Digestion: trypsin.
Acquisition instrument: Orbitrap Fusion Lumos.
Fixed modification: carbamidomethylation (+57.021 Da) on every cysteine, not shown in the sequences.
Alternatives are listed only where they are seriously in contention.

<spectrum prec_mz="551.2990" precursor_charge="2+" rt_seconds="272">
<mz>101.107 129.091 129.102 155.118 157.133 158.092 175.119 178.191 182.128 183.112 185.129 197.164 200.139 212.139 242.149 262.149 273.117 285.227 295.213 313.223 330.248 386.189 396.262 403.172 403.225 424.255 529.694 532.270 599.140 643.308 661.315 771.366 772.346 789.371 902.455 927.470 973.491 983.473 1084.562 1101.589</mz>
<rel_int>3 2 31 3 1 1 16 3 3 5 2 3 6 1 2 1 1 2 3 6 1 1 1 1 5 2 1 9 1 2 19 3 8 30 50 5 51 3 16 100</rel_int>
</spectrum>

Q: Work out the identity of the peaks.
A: 175.12 [y1+ +R], 403.23 [y3+ +ID], 532.27 [y4+ +E], 661.32 [y5+ +E], 789.37 [y6+ +Q], 902.46 [y7+ +L], 973.49 [y8+ +A], 200.14 [b2+ +KA], 313.22 [b3+ +L], 927.47 [b8+], 158.09 [y1-NH3+], 273.12 [y2-NH3+], 643.31 [y5-H2O+], 771.37 [y6-H2O+], 772.35 [y6-NH3+], 386.19 [y6-H2O++], 182.13 [b2-H2O+], 183.11 [b2-NH3+], 295.21 [b3-H2O+], 424.26 [b4-NH3+], 212.14 [b4-H2O++], 101.11 [a1+], 285.23 [a3+], 1101.59 [prec+], 157.13 [int. AL-CO], 185.13 [int. AL], 242.15 [int. LQ]

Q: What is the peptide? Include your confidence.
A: KALQEEIDR
Certainty: very strong, 99%
Runners-up: none in contention